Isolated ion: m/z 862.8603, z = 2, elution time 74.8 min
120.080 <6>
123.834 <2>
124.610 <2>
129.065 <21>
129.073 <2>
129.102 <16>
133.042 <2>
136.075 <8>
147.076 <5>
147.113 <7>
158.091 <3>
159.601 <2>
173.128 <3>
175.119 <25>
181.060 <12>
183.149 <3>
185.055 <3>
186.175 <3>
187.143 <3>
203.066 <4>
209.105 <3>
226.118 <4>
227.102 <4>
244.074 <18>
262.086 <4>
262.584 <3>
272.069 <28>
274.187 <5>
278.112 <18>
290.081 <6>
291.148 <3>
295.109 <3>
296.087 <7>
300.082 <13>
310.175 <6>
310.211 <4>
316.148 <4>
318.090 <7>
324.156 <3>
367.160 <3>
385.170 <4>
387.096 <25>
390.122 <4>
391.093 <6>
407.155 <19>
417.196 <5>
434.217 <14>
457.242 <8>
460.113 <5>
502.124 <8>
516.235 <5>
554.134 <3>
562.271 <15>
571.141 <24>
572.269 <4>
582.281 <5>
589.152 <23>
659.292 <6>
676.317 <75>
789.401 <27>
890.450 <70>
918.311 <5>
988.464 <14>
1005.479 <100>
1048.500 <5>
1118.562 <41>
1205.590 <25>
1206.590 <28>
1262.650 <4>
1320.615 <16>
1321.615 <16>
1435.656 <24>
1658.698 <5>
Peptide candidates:
- EC(cam)DDSLDTINQC(cam)VR | 90%
Calculated mass: 1723.7141 Da | Error: -4.7 ppm | Share of listed intensity explained: 70% | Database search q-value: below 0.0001 | Protein: TLN (MEDL_3170, A0A8S3PY79) | Protein's organism: Mytilus edulis | Neutral mass: 1723.706 Da | Order not fixed by the main ion series: E1-C2
Annotated peaks: [(1005.479, "y8"), (676.317, "y5"), (890.450, "y7"), (1118.562, "y9"), (272.069, "b2-H2O"), (1206.590, "y10+i"), (789.401, "y6"), (387.096, "b3-H2O"), (1205.590, "y10"), (175.119, "y1"), (1435.656, "y12"), (589.152, "b5-H2O"), (1320.615, "y11"), (1321.615, "y11+i"), (562.271, "y4"), (434.217, "y3"), (300.082, "int DDS-H2O"), (457.242, "int TINQ"), (502.124, "b4-H2O"), (318.090, "int DDS"), (391.093, "int C(cam)DD"), (659.292, "y5-NH3"), (290.081, "b2"), (274.187, "y2"), (918.311, "b8-H2O"), (417.196, "y3-NH3"), (262.086, "a2"), (203.066, "int DS"), (316.148, "int DSL"), (185.055, "int DS-H2O"), (158.091, "y1-NH3"), (133.042, "imm. C(cam)")]

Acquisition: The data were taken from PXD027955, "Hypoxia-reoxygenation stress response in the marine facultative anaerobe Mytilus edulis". organism=Mytilus edulis. Digestion protease: trypsin. The data come from Q Exactive.